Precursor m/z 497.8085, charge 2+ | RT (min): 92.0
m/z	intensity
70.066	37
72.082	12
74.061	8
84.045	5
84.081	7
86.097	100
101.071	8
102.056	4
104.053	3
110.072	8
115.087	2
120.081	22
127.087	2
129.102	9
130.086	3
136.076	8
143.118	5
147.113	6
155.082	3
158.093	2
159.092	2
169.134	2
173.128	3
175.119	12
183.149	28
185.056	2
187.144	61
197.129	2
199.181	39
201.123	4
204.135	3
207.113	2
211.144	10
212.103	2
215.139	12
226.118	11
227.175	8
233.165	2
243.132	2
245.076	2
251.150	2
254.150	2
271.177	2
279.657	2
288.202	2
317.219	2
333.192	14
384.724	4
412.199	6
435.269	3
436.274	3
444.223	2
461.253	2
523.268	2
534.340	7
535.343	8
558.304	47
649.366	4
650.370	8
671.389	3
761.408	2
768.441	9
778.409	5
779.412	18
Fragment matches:
147.113	y1+
333.192	y2+
461.253	y3+
558.304	y4+
279.657	y4++
671.389	y5+
768.441	y6+
384.724	y6++
227.175	b2+
129.102	y1-H2O+
130.086	y1-NH3+
444.223	y3-NH3+
199.181	a2+
183.149	IP-CO internal
211.144	IP internal
226.118	PQ internal
412.199	PQW internal
70.066	Imm-P
84.045	Imm-Q-NH3
84.081	Imm-K-NH3
86.097	Imm-L/I
101.071	Imm-Q
159.092	Imm-W
Likeliest peptide: IIPLPQWK
Certainty: secure, 99%
Could also be: -
PTMs: none
Calculated mass: 993.6011 Da
Bond coverage: 6 of 7
Protein: SAGA-associated factor 29 (Sgf29, Q9DA08)
Position in protein: 210-217
Organism: Mus musculus
Measured neutral mass: 993.602 Da
Residues the ladder does not order: none
Apparently also in the isolation window: TLEDVFLR/2 at m/z 496.78, with y1+ 175.119, b2+ 215.139, y2+ 288.202, y3+ 435.269, y4+ 534.340, y5+ 649.366, y6+ 778.409

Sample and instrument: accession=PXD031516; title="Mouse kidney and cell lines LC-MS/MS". The material is from Mus musculus. The sample: genotype: wild type. The sample was digested using trypsin. Fragmentation was carried out by HCD.